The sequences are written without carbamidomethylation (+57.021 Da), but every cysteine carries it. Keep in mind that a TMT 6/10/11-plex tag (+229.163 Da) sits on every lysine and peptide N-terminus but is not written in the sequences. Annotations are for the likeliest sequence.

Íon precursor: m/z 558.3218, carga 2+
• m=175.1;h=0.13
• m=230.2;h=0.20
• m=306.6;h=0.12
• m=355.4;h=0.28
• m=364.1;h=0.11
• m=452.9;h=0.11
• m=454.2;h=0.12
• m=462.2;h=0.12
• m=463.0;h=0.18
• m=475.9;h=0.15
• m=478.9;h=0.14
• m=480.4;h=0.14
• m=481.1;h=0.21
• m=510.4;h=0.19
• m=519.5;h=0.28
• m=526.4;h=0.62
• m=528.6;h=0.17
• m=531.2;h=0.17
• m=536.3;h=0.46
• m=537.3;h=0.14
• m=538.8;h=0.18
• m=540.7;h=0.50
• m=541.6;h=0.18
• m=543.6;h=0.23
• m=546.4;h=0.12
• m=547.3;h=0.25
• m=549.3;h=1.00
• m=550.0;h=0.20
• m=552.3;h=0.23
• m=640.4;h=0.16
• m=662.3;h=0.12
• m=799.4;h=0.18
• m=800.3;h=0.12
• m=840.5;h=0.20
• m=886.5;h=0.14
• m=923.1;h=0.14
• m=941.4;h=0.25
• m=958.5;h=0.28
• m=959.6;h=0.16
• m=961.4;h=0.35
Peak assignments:
549.3 parent-H2O++
941.4 b7
840.5 b6
799.4 y7
640.4 b4
175.1 y1
454.2 b2
662.3 y6
Top hit: SHSVSLTR
Match confidence: 0.99
Modifications: only the fixed ones; Elemental formula: C44[13C]4H83N14[15N]O15; Monoisotopic mass: 1114.6298 Da; Explained intensity: 24%; Protein match: IgGFc-binding protein (FCGBP, Q9Y6R7); Protein's organism: Homo sapiens; Termini: one end was not made by the enzyme

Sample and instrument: Species sampled: Homo sapiens. Conditions of this sample: material: bronchoalveolar lavage fluid supernatant; mixed groups: active TB pretreatment and end of treatment in one TMT set; extract: albumin and IgG depleted, C18 StageTip fractionated peptides; fraction: fraction 4. The peptides result from digestion with trypsin. Spectra were acquired by CID fragmentation; the instrument was Orbitrap Fusion Lumos. The fragment scans are low resolution (about ±0.5 m/z).